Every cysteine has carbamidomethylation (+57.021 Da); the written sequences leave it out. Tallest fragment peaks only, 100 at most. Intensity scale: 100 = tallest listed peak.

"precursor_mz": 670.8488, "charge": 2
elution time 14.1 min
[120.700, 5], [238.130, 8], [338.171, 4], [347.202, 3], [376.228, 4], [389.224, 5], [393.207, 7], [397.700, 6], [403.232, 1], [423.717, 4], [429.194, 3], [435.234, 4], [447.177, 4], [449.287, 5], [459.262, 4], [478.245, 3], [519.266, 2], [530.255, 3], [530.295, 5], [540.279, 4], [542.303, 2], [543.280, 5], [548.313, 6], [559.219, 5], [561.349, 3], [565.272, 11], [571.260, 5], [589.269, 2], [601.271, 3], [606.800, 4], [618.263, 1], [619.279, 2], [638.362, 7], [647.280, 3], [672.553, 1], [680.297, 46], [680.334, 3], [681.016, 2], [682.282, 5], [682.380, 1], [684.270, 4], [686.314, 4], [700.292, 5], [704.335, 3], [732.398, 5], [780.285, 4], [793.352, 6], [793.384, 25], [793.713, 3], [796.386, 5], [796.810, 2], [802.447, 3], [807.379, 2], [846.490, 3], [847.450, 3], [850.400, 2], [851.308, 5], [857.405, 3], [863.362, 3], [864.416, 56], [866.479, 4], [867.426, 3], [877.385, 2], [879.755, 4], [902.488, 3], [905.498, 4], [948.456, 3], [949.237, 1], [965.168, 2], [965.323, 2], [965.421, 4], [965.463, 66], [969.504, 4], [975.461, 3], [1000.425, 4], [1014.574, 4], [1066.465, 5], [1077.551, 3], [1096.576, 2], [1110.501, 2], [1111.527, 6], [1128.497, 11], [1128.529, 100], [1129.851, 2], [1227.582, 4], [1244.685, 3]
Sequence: IVYTALDSMAEK
Match confidence: 0.99
Mods: none
Calculated mass: 1339.6694 Da
Error: +10.2 ppm
Cleavages seen: 8 of 11
Assigned peaks: b3 (376.228), b4-H2O (459.262), y4 (478.245), b5-H2O (530.295), b5 (548.313), y5 (565.272), y6 (680.297), y7 (793.384), y8 (864.416), y9-NH3 (948.456), y9 (965.463), y10-H2O (1110.501), y10-NH3 (1111.527), y10 (1128.529), y11 (1227.582)

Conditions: Experimental condition: organism: Vibrio parahaemolyticus; strain: RIMD2210633. The protease here was trypsin.